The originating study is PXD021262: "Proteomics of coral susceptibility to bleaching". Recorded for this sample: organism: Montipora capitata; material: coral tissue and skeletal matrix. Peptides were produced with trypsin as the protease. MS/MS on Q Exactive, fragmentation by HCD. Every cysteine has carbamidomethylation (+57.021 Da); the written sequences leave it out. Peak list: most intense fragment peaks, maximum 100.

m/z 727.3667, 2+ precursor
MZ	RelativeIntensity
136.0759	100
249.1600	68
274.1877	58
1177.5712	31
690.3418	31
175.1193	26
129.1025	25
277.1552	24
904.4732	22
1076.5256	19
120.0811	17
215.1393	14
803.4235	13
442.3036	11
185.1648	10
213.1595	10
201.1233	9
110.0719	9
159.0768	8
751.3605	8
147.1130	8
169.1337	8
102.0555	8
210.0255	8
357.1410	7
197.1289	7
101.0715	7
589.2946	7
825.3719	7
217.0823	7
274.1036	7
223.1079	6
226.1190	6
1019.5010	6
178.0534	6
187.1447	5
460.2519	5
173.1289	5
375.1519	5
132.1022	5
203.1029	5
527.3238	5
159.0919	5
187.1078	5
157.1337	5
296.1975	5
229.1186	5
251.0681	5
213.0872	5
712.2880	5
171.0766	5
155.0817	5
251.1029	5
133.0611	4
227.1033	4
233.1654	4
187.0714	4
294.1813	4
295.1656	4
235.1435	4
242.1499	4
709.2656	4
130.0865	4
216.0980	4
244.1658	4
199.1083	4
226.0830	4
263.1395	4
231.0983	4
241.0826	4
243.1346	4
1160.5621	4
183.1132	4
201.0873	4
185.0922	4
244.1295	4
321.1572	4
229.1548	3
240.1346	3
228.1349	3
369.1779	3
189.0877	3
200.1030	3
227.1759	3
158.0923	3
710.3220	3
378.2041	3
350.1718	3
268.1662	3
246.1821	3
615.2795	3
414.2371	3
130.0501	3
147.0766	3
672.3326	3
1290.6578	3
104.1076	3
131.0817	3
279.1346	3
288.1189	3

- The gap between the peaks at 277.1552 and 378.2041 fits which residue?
  gap=101.0489; residue=threonine (T); residue mass=101.0477

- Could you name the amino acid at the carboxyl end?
  Arginine (R)

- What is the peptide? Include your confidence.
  {"YLTGN[Deamidated]TITEADVR": 0.99}

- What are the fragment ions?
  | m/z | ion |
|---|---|
| 136.0759 | Y immonium |
| 249.1600 | a2+ |
| 274.1877 | y2+ |
| 1177.5712 | y11+ |
| 690.3418 | y6+ |
| 175.1193 | y1+ |
| 277.1552 | b2+ |
| 904.4732 | y8+ |
| 1076.5256 | y10+ |
| 215.1393 | internal LT |
| 803.4235 | y7+ |
| 159.0768 | internal TG |
| 102.0555 | E immonium |
| 197.1289 | internal LT-H2O |
| 589.2946 | y5+ |
| 217.0823 | internal N[Deamidated]T |
| 274.1036 | internal TGN[Deamidated] |
| 1019.5010 | y9+ |
| 187.1447 | internal LT-CO |
| 460.2519 | y4+ |
| 375.1519 | internal TGN[Deamidated]T |
| 203.1029 | internal TE-CO |
| 213.0872 | internal TE-H2O |
| 187.0714 | internal AD |
| 231.0983 | internal TE |
| 201.0873 | internal EA |
| 189.0877 | internal N[Deamidated]T-CO |
| 158.0923 | y1-NH3+ |
| 378.2041 | b3+ |
| 672.3326 | y6-H2O+ |
| 1290.6578 | y12+ |
| 131.0817 | internal TG-CO |

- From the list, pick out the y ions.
  y1, y2, y4, y5, y6, y7, y8, y9, y10, y11 and y12.